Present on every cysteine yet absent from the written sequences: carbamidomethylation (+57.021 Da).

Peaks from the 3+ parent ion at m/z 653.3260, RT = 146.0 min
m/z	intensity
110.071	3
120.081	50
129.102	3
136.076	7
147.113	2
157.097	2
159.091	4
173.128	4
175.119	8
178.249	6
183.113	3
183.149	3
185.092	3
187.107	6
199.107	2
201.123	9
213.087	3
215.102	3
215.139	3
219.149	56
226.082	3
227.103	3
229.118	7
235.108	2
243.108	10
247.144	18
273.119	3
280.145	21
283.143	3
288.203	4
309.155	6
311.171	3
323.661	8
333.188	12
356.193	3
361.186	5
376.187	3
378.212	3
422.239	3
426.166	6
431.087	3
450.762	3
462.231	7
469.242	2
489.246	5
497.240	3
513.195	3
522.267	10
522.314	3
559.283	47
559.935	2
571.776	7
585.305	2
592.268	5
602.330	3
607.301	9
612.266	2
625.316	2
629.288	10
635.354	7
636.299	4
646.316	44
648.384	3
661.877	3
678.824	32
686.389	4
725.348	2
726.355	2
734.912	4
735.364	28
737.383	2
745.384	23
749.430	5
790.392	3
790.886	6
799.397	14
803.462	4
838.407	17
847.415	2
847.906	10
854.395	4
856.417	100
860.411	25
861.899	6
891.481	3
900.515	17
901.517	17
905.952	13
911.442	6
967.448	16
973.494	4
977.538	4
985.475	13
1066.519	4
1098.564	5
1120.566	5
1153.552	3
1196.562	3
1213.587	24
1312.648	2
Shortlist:
1. FVNQIVDFLDVSPEGTR + a sodium ion in place of a proton (+21.982 Da) (site open) [good]
Source protein: Matrilin-4 (MATN4, O95460)
Taxon: Homo sapiens
Precursor neutral mass: 1956.956 Da
Interpreted peaks:
| m/z | ion |
|---|---|
| 120.08 | F immonium |
| 157.10 | int SP-CO |
| 175.12 | y1 |
| 185.09 | int SP |
| 187.11 | int VS |
| 199.11 | int PE-CO |
| 201.12 | int LD-CO |
| 215.10 | int DV |
| 219.15 | a2 |
| 227.10 | int PE |
| 229.12 | int LD |
| 243.11 | int NQ |
| 247.14 | b2 |
| 280.15 | y5(2+) |
| 323.66 | y6(2+) |
| 333.19 | y3 |
| 356.19 | int NQI |
| 361.19 | b3 |
| 376.19 | int FLD |
| 462.23 | y4 |
| 489.25 | b4 |
| 497.24 | int IVD(na)F |
| 513.20 | int D(na)FLD |
| 559.28 | y5 |
| 585.31 | b5-NH3 |
| 602.33 | b5 |
| 629.29 | y11(2+) |
| 646.32 | y6 |
| 678.82 | y12(2+) |
| 726.36 | y13-H2O(2+) |
| 735.36 | y13(2+) |
| 745.38 | y7 |
| 790.39 | y14-H2O(2+) |
| 790.89 | y14-NH3(2+) |
| 799.40 | y14(2+) |
| 838.41 | b7 |
| 847.42 | y15-H2O(2+) |
| 847.91 | y15-NH3(2+) |
| 856.42 | y15(2+) |
| 860.41 | y8 |
| 905.95 | y16(2+) |
| 973.49 | y9 |
| 985.48 | b8 |
| 1098.56 | b9 |
| 1120.57 | y10 |
| 1196.56 | b10-NH3 |
| 1213.59 | b10 |
| 1312.65 | b11 |

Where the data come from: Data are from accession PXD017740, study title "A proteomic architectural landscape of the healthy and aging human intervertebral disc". Source species: Homo sapiens. Experimental condition: material: intervertebral disc; extract: 4M guanidine hydrochloride extract, tryptic peptides; fraction: high pH reversed-phase fraction 2. The digesting enzyme was trypsin. These are HCD spectra acquired on Orbitrap Fusion Lumos.